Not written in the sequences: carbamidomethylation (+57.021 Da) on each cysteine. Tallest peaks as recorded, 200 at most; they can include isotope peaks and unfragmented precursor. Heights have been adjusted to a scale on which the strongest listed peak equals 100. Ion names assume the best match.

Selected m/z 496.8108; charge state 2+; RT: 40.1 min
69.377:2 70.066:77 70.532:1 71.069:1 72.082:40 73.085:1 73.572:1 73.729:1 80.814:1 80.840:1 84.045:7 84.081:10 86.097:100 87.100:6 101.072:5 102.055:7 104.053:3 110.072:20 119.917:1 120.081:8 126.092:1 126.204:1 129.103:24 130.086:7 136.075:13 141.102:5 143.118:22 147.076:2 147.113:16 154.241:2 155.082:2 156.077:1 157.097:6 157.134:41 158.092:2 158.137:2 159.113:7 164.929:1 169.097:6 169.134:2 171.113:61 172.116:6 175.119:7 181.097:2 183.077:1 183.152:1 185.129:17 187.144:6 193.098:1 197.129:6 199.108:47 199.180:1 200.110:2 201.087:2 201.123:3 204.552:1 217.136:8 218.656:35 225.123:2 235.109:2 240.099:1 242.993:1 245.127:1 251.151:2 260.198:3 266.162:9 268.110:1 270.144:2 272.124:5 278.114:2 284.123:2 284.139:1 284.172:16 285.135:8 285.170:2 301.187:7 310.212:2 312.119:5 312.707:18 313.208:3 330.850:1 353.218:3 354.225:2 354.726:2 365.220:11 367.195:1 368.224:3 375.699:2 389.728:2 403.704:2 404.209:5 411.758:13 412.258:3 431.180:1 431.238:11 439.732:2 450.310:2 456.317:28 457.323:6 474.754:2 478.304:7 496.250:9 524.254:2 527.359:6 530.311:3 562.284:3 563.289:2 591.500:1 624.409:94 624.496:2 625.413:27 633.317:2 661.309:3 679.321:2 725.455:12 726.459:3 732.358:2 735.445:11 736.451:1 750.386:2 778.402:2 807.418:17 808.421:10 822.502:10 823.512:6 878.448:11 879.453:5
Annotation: Imm-P 70.066, Imm-P iso1 71.069, Imm-V 72.082, Imm-V iso1 73.085, Imm-K-NH3 84.081, Imm-L/I 86.097, Imm-L/I iso1 87.100, y1-H2O 129.103, y1-NH3 130.086, int(AP-CO) 141.102, a2 143.118, y1 147.113, int(AP) 169.097, int(PV-CO) 169.134, b2 171.113, b2 iso1 172.116, int(PT-H2O) 181.097, int(PV) 197.129, int(PT) 199.108, int(PT) iso1 200.110, y2 260.198, int(APT) 270.144, int(PVI) 310.212, y6^2 312.707, y6^2 iso1 313.208, int(PAPV) 365.220, int(APTP) 367.195, y8^2 411.758, y8^2 iso1 412.258, y4 456.317, y4 iso1 457.323, int(PAPVI) 478.304, y5 527.359, y6 624.409, y6 iso1 625.413, y7 725.455, y7 iso1 726.459, y8 822.502, y8 iso1 823.512
Proposed peptide: VAPTPAPVIK
Match confidence: high, 99%
Chemical formula: C47H81N11O12 | Calculated monoisotopic mass: 991.6066 Da | Matched intensity: 62% | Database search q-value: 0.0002 | Measured neutral mass: 991.607 Da | Order taken from the database: V1-A2, P7-V8
Probable co-eluting peptide: LAGGYVFHK (2+, m/z 496.27): b2 185.129, y2 284.172, y3 431.238, y4 530.311, y7 807.418, y8 878.448

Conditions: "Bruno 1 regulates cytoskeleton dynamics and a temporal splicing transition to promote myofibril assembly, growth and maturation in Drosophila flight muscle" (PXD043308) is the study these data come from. Taxonomy: Drosophila melanogaster. Recorded for this sample: material: flight muscle. Digestion enzyme: trypsin. MS/MS on Q Exactive HF, fragmentation by HCD.